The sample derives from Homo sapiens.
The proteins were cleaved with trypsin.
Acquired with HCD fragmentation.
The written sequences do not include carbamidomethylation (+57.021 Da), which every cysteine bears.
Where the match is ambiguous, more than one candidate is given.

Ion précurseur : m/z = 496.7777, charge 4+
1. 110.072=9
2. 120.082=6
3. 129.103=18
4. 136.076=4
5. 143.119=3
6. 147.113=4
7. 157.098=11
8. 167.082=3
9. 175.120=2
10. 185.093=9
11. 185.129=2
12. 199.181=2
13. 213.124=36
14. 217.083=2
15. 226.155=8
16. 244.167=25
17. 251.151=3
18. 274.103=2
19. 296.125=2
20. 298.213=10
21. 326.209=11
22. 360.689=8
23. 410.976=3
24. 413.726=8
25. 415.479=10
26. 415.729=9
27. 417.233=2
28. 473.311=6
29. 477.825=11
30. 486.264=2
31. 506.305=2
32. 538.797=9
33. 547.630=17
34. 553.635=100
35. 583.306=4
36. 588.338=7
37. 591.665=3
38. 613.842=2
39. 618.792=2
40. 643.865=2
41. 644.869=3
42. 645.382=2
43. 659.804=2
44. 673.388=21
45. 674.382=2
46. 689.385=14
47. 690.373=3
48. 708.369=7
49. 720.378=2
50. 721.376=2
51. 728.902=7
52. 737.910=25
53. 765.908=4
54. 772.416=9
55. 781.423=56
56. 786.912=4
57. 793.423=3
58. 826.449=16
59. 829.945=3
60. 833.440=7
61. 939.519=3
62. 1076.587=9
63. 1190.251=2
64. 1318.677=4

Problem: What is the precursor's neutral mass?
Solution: Multiplying (m/z − 1.00728) by 4 gives a neutral mass of 1983.082 Da.

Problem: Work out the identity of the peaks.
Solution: 147.11 y_1 +K, 244.17 y_2 +P, 473.31 y_4 +TK, 689.39 y_6 +SE, 826.45 y_7 +H, 413.73 y_7^2+, 939.52 y_8 +L, 1076.59 y_9 +H, 538.80 y_9^2+, 588.34 y_10^2+ +V, 644.87 y_11^2+ +I, 673.39 y_12^2+ +G, 737.91 y_13^2+ +E, 781.42 y_14^2+ +S, 829.95 y_15^2+ +P, 553.64 y_15^3+, 415.48 y_15^4+, 213.12 b_2 +(ac)-GL, 326.21 b_3 +L, 129.10 y_1-H2O, 226.16 y_2-H2O, 728.90 y_13-H2O^2+, 772.42 y_14-H2O^2+, 185.13 a_2, 298.21 a_3, 157.10 int PS-CO, 167.08 int PS-H2O, 185.09 int PS, 217.08 int SE, 251.15 int HL, 274.10 int SEG, 110.07 imm H, 415.73 y_15^4+ isotope

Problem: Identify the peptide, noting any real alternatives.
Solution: (ac)-GLLPSEGIVHLHSETKPK (confident, 99%)